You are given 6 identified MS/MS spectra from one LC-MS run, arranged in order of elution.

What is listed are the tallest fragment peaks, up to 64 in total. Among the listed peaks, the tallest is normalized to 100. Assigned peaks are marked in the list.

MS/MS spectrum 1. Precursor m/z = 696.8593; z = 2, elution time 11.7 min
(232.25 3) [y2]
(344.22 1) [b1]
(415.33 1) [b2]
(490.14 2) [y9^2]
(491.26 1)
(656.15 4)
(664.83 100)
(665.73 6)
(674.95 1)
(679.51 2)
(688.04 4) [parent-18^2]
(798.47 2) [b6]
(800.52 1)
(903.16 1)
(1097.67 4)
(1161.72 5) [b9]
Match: (tmt)-NAGGK(ac)VTM(ox)DGR
Confidence: strong, 90%
Formula: C53[13C]4H98N17[15N]O20S
Cleavages seen: 4 of 10
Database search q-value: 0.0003

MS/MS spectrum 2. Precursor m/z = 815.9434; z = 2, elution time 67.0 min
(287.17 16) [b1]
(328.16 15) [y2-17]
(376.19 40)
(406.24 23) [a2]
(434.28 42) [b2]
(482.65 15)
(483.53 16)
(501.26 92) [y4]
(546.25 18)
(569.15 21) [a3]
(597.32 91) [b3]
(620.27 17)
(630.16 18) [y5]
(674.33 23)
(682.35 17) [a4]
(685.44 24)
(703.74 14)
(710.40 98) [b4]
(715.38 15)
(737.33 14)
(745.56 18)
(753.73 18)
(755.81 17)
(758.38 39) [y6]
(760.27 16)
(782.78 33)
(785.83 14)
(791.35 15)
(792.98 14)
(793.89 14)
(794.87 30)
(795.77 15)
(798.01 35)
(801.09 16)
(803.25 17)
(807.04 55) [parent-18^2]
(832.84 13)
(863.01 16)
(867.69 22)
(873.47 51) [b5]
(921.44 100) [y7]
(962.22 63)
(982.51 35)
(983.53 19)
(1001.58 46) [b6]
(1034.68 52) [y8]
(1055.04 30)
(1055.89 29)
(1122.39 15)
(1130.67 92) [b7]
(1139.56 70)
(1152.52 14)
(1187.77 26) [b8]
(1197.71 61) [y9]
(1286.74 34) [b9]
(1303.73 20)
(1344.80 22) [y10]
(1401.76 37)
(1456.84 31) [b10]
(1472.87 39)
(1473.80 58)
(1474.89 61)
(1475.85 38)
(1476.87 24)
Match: (tmt)-GFYIYQEGVK(ac)R
Confidence: very strong, 99%
Formula: C74[13C]4H116N17[15N]O20
Cleavages seen: 10 of 10
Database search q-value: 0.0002

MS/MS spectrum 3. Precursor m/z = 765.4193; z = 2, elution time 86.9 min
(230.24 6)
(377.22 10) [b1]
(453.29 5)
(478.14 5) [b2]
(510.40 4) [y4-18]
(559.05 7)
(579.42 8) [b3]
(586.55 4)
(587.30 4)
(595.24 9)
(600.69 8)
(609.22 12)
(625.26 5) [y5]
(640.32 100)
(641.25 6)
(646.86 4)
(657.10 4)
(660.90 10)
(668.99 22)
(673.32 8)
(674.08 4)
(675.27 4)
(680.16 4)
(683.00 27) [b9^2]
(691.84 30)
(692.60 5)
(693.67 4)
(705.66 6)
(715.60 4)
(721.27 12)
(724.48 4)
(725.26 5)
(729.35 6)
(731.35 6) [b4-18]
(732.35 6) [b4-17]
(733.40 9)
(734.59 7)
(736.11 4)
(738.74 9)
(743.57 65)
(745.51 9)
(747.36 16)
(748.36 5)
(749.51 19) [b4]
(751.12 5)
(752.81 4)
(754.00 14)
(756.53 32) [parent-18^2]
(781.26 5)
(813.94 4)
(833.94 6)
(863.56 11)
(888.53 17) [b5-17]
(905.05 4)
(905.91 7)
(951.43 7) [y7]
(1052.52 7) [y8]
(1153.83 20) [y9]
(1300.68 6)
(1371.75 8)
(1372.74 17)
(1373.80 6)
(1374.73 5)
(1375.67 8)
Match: (tmt)-FTTK(ac)RPNTFF
Confidence: very strong, 99%
Formula: C70[13C]4H109N16[15N]O18
Cleavages seen: 6 of 9
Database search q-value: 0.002

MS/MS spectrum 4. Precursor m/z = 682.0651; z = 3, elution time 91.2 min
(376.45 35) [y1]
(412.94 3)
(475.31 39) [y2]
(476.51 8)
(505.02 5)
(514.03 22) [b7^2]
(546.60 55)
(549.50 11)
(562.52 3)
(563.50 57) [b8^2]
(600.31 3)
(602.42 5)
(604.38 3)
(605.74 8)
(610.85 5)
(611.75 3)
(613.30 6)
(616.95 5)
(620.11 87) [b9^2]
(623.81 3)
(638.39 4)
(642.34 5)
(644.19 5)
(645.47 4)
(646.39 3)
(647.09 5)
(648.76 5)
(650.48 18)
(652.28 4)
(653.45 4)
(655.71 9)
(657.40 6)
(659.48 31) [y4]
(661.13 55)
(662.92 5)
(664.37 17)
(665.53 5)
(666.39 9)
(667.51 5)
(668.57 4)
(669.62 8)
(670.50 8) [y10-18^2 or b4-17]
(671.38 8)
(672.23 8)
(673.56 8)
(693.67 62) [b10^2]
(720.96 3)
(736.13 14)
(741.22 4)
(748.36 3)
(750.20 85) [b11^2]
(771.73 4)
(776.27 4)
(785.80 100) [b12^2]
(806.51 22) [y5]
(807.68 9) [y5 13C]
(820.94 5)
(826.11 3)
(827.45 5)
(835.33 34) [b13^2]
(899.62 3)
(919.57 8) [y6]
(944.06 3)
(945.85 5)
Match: (tmt)-ETVQHSDVLFLAVK(tmt)
Confidence: strong, 90%
Formula: C88[13C]8H156N20[15N]2O26
Cleavages seen: 7 of 13

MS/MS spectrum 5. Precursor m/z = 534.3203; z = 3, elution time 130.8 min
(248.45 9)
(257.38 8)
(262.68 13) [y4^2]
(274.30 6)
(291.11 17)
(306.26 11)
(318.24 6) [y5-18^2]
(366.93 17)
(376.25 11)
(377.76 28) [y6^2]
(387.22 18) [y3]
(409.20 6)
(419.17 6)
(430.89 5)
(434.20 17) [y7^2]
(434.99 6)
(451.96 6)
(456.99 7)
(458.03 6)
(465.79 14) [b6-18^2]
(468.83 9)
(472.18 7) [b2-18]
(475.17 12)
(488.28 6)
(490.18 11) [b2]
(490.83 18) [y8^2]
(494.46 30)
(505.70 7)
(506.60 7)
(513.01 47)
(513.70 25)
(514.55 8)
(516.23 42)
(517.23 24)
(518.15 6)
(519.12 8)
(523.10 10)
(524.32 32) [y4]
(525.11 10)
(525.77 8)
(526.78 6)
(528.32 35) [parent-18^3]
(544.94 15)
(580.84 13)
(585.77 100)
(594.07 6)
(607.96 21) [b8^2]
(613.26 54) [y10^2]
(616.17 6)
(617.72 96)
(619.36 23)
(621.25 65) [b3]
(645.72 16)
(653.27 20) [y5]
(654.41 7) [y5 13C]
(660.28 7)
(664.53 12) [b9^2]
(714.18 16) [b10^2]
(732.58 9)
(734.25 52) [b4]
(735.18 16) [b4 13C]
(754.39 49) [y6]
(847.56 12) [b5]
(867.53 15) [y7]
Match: (tmt)-FIMILTEHLVR
Confidence: very strong, 99%
Formula: C72[13C]4H126N17[15N]O17S
Cleavages seen: 10 of 10
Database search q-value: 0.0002

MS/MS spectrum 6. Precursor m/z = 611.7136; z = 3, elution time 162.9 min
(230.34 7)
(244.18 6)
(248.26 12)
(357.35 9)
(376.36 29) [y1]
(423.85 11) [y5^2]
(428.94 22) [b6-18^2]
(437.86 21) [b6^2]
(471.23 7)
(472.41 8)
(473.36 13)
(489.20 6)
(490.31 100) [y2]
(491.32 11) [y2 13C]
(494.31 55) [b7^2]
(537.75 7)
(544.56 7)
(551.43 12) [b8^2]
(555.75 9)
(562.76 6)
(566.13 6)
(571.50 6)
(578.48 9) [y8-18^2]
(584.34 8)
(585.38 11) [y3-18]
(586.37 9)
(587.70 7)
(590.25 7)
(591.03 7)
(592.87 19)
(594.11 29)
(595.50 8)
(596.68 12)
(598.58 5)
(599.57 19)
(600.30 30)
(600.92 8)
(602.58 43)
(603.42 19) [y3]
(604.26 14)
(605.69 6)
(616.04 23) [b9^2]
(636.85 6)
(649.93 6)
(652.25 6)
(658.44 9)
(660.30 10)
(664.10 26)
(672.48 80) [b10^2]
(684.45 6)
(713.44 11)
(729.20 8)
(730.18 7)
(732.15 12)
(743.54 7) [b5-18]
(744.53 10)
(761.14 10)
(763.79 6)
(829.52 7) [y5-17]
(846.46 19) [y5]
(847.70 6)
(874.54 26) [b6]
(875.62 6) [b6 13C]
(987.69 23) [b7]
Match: (tmt)-VAIFTLINEINK(tmt)
Confidence: very strong, 99%
Formula: C80[13C]8H147N17[15N]2O22
Cleavages seen: 6 of 11
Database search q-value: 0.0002

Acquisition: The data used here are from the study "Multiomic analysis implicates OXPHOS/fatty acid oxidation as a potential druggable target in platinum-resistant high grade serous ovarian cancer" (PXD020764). organism=Homo sapiens. The sample: material: cells; health: high grade serous ovarian cancer; extract: acetyl-lysine peptide enrichment (acetylome); multiplexed conditions: cell line pairs (platinum-sensitive and resistant), carboplatin 8 h, 24 h or vehicle, plus bridge channel. Proteolytic enzyme: trypsin. Setup: Orbitrap Fusion, CID. Fragment m/z values are accurate only to about 0.5.